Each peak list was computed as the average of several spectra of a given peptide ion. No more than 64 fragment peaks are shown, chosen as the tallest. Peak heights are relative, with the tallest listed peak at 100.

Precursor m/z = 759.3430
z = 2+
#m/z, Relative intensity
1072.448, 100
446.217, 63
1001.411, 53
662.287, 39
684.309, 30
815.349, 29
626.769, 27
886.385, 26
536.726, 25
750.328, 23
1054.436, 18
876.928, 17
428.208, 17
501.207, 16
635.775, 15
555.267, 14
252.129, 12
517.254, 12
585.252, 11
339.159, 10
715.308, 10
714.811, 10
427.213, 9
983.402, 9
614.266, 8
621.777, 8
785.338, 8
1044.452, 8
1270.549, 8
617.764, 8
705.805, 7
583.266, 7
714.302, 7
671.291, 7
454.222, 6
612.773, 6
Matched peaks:
  446.217 y5
  517.254 y6
  427.213 b4
  555.267 b5
  684.309 b6
  815.349 b7
  886.385 b8
  1001.411 b9
  1072.448 b10
  1270.549 b12
  428.208 y5-H2O
  614.266 y7-H2O
  983.402 b9-H2O
  1054.436 b10-H2O
  1044.452 a10
  750.328 precursor-H2O(2+)
  454.222 internal-PVEQ
  583.266 internal-PVEQE
  714.302 internal-PVEQEM
Potential peptides:
1. TPVEQEMADAPTASA, very high, 99%
Modifications: none
Elemental formula: C62H100N16O26S
Calculated monoisotopic mass: 1516.6715 Da
Backbone bonds with an ion: 8 of 14

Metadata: The sample material stems from Zea mays. Dissociation method: CID.